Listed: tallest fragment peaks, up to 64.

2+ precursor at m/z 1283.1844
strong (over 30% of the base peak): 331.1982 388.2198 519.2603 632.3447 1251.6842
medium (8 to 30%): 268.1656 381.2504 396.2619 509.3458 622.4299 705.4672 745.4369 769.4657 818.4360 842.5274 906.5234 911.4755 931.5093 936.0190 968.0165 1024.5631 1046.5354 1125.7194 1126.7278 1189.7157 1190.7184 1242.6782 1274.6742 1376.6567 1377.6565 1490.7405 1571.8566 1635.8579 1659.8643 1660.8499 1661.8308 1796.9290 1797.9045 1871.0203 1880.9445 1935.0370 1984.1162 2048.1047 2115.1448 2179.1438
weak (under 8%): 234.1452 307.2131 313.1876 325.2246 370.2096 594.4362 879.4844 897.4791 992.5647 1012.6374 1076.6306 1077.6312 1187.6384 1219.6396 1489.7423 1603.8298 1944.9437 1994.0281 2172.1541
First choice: KPVALLM(ox)HGLLGSADDWLLMGPSK, 99%
PTMs: oxidation on M7
Calculated monoisotopic mass: 2564.3495 Da
Mass error: +1.9 ppm
Share of listed intensity explained: 57%
Bond coverage: 15 of 23
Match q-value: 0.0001
Taxon: Bombyx mori
Order taken from the database: K1-V3, G9-L10, G12-D15, W17-L18, S23-K24
Explained peaks: {"234.1452": "y2 +SK", "331.1982": "y3 +P", "388.2198": "y4 +G", "519.2603": "y5 +M", "632.3447": "y6 +L", "931.5093": "y8 +WL", "1046.5354": "y9 +D", "1376.6567": "y13", "1489.7423": "y14 +L", "325.2246": "b3 +KPV", "396.2619": "b4 +A", "509.3458": "b5 +L", "622.4299": "b6 +L", "769.4657": "b7 +M(ox)", "906.5234": "b8 +H", "1076.6306": "b10 +GL", "1189.7157": "b11 +L", "313.1876": "y3-18", "370.2096": "y4-18", "307.2131": "b3-18", "705.4672": "b7-64", "842.5274": "b8-64", "1012.6374": "b10-64", "1125.7194": "b11-64", "594.4362": "a6", "1274.6742": "prec-17^2", "268.1656": "PVA internal", "381.2504": "PVAL internal", "1077.6312": "b10+i", "1126.7278": "b11-64+i", "1190.7184": "b11+i", "1377.6565": "y13+i", "1490.7405": "y14+i"}

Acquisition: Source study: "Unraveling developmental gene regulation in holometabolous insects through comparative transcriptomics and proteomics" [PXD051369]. The sample under study is from Bombyx mori. Conditions of this sample: material: whole animal; time: egg, freshly laid (white); stage: egg. Peptides were generated by digestion with trypsin. Setup: Orbitrap Exploris 480, HCD.